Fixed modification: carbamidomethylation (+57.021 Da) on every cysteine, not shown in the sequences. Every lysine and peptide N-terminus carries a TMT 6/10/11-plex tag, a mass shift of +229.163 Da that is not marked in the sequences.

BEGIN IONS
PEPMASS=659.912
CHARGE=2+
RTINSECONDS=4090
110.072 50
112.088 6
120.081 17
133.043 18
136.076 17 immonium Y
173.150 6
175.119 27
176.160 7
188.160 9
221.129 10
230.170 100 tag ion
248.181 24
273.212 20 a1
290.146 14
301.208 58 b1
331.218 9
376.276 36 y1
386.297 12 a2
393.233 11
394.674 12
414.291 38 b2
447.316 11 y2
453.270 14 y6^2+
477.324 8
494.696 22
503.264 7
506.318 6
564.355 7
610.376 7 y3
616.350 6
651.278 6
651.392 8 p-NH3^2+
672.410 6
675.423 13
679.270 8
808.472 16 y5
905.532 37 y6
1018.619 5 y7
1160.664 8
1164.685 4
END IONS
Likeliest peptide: ALPPTYAK
Estimated confidence: very strong
Mods: only the fixed ones
Formula: C57[13C]8H105N11[15N]2O15
Explained intensity: 54%
Bond coverage: 6 of 7
Organism: Felis catus
Neutral mass: 1317.809 Da
Stretches of unproven order: P4-T5

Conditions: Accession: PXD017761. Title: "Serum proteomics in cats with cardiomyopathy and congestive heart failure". Source species: Felis catus. Experimental condition: material: serum. Proteolytic enzyme: trypsin. The peptides were measured on Q Exactive.